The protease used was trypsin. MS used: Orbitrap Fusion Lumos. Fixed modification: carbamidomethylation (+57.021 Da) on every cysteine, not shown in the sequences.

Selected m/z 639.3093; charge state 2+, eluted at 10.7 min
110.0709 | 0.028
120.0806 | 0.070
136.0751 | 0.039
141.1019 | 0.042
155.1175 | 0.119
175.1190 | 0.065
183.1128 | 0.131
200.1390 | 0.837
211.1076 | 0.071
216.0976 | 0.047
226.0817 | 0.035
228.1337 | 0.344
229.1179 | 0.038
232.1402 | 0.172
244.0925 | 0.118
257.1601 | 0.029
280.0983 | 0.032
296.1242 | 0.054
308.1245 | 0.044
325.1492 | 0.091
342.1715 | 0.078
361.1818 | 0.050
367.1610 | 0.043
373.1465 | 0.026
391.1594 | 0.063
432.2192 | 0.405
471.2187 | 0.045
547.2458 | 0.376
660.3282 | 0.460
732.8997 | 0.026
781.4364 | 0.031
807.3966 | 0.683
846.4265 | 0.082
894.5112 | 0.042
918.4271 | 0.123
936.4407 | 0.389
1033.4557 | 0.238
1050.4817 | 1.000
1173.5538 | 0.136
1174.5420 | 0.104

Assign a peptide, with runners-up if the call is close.
NLNEFLDAEGR
Confidence: high, 99%

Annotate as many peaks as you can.
immonium F	120.0806
y1	175.1190
a2	200.1390
b2-NH3	211.1076
internal NE-CO	216.0976
internal NE-H2O	226.0817
b2	228.1337
internal LD	229.1179
y2	232.1402
internal NE	244.0925
b3-NH3	325.1492
y3	361.1818
internal NEF	391.1594
y4	432.2192
b4	471.2187
y5	547.2458
y6	660.3282
y7	807.3966
y8-H2O	918.4271
y8	936.4407
y9-NH3	1033.4557
y9	1050.4817

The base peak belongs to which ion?
You are looking at y9 at m/z 1050.4817, which corresponds to the last 9 residues (NEFLDAEGR), charge 1+.

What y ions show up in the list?
y1, y2, y3, y4, y5, y6, y7, y8 and y9.

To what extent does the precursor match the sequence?
A theoretical m/z of 639.3097 puts the error at -0.6 ppm.